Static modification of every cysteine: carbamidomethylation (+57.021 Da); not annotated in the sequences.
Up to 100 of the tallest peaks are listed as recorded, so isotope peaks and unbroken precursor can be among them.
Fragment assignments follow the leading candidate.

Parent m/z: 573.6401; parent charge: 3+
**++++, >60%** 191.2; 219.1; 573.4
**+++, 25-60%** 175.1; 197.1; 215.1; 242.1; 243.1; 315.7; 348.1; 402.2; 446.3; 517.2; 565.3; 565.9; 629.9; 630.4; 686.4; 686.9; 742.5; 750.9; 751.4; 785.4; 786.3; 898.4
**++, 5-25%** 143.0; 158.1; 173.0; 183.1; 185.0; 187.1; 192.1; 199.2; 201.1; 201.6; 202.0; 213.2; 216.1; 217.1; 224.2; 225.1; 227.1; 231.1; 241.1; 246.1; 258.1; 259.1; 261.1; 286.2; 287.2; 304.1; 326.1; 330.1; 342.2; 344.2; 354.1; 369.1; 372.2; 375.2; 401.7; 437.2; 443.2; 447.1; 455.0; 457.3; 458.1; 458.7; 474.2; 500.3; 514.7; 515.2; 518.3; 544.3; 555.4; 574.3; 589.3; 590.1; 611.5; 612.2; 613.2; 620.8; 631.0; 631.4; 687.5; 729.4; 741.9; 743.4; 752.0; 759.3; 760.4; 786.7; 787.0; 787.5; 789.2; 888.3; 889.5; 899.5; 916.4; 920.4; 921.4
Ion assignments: y1 at 175.1 | y2 at 246.1 | y3 at 402.2 | y4 at 517.2 | y5 at 630.4 | y5++ at 315.7 | y7++ at 401.7 | y9++ at 514.7 | y10++ at 565.3 | y11++ at 629.9 | y12++ at 686.4 | y13++ at 750.9 | y14++ at 786.7 | b2 at 219.1 | b3 at 348.1 | y1-NH3 at 158.1 | y4-NH3 at 500.3 | y5-NH3 at 613.2 | b2-H2O at 201.1 | b3-H2O at 330.1 | b4-H2O at 443.2 | a2 at 191.2 | y4 iso1 at 518.3
Candidate peptides:
* FAELETILGDIDRAR	0.99
Chemical formula: C75H123N21O25
Intensity explained: 38%
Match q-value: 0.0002
Order not shown by the fragments: G9-D10

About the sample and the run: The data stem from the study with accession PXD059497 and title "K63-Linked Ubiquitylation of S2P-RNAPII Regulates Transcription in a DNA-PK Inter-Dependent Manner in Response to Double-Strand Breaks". The biological source of the sample is Homo sapiens. The sample: strain: U2OS; material: cell lysate immunoprecipitate; treatment: neocarzinostatin; time: 30 min; antibody: S2P-RNAPII; extract: immunoprecipitation, on-bead digestion. Digestion of the proteins employed trypsin. Recorded with HCD fragmentation (instrument: Orbitrap Fusion Lumos). The fragment scans are low resolution (about ±0.5 m/z).